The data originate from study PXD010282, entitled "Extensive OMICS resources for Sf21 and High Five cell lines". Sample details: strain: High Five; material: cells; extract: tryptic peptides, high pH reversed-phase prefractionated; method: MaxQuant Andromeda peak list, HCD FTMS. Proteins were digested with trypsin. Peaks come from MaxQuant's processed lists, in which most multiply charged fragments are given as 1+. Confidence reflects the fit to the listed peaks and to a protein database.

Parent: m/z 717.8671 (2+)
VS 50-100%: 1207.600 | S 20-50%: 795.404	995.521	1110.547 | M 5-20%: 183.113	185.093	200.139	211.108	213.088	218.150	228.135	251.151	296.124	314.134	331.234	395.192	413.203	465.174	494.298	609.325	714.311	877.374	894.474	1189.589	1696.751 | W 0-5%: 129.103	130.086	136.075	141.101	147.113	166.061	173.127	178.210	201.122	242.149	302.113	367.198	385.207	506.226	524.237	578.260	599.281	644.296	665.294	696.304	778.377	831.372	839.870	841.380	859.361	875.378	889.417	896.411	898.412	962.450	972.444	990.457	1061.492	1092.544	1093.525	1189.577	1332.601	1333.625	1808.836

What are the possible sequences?
1) INPDTVWDYIAK (firm)

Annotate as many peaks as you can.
{"y1+": 147.113, "y2+": 218.150, "y3+": 331.234, "y4+": 494.298, "y5+": 609.325, "y6+": 795.404, "y7+": 894.474, "y8+": 995.521, "y9+": 1110.547, "y10+": 1207.600, "b2+": 228.135, "y1-H2O+": 129.103, "y1-NH3+": 130.086, "y2-NH3+": 201.122, "y6-NH3+": 778.377, "y9-H2O+": 1092.544, "y9-NH3+": 1093.525, "y10-H2O+": 1189.589, "b2-NH3+": 211.108, "b5-NH3+": 524.237, "a2+": 200.139, "int PD-CO": 185.093, "int PD": 213.088, "int PDT-H2O": 296.124, "int WD": 302.113, "int PDT": 314.134, "int PDTV": 413.203, "int WDY": 465.174, "int WDYI": 578.260, "int PDTVW": 599.281, "int PDTVWD": 714.311, "imm Y": 136.075}